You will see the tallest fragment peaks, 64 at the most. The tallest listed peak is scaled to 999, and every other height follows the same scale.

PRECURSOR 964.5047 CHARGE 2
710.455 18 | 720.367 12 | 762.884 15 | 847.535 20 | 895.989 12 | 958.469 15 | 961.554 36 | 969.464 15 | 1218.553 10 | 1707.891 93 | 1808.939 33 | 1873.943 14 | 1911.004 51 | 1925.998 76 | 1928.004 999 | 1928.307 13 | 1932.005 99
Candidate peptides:
1) VRVELLHNPAFC(+57.02)SLATT (fairly confident, 90%)
Modified residues: carbamidomethylation on C12
Molecular formula: C85H138N24O25S
Precursor mass error: -1.9 ppm
Order not fixed by the main ion series: V1-L6, H7-N8, P9-A15
Explained peaks:
  710.455 b6
  961.554 b8
  1218.553 y11
  1707.891 b15
  1808.939 b16
  1928.004 precursor

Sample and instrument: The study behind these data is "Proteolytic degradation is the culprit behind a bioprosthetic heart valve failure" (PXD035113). Source species: Homo sapiens. Protease: trypsin. Spectrometer: maXis.